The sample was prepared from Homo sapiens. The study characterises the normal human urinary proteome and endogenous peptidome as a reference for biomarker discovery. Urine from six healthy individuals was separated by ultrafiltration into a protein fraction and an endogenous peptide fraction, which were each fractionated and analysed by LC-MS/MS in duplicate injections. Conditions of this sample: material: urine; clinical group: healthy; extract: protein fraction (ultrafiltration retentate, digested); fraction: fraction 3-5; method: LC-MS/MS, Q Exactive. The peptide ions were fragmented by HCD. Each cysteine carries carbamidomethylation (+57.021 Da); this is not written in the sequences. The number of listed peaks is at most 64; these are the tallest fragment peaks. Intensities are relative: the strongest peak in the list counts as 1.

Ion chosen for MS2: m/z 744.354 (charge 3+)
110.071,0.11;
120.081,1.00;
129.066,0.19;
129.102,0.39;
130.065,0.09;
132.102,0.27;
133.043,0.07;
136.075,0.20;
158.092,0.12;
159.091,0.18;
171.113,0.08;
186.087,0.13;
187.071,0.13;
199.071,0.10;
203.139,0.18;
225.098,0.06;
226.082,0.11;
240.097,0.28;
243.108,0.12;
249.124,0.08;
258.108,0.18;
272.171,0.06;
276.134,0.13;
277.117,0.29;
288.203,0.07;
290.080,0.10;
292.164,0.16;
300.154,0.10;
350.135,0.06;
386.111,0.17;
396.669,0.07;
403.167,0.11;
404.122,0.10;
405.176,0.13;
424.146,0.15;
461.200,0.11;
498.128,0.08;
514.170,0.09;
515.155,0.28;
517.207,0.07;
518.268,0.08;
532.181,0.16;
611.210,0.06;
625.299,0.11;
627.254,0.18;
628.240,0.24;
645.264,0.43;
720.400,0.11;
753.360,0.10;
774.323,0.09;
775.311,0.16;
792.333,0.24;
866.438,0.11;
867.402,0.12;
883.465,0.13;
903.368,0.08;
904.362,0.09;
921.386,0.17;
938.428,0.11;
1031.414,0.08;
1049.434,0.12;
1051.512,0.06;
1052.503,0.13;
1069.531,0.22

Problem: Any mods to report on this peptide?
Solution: No, none to report.

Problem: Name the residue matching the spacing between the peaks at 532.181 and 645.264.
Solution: Measured gap 113.083 versus residue mass 113.084: a match to leucine or isoleucine (L/I).

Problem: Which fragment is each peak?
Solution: 132.102 y1; 203.139 y2; 720.400 y6; 883.465 y7; 1069.531 y9; 243.108 b2; 532.181 b4; 645.264 b5; 792.333 b6; 1049.434 b8; 300.154 y3-NH3; 866.438 y7-NH3; 1051.512 y9-H2O; 1052.503 y9-NH3; 225.098 b2-H2O; 226.082 b2-NH3; 386.111 b3-NH3; 514.170 b4-H2O; 515.155 b4-NH3; 627.254 b5-H2O; 628.240 b5-NH3; 774.323 b6-H2O; 775.311 b6-NH3; 903.368 b7-H2O; 1031.414 b8-H2O; 158.092 internal-NA-CO; 171.113 internal-LG; 186.087 internal-NA; 187.071 internal-GE; 240.097 internal-EQ-H2O; 249.124 internal-FE-CO; 258.108 internal-EQ; 276.134 internal-FQ; 277.117 internal-FE; 290.080 internal-CE; 292.164 internal-YK; 350.135 internal-GEY; 403.167 internal-CEL; 404.122 internal-NCE; 405.176 internal-FEQ; 517.207 internal-NCEL; 518.268 internal-KFQN; 120.081 Imm-F; 133.043 Imm-C(cam); 136.075 Imm-Y

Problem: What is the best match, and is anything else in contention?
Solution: QNCELFEQLGEYKFQNAL
Confidence in the match: 99%

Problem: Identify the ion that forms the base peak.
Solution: Assignment for m/z 120.081: Imm-F, i.e. the immonium ion of phenylalanine.

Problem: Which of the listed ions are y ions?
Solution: y1, y2, y6, y7 and y9.

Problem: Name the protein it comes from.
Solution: Albumin (ALB, P02768), residues 414 to 431.

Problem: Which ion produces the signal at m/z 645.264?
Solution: m/z 645.264 = b5; the first 5 residues (QNCEL), charge 1+.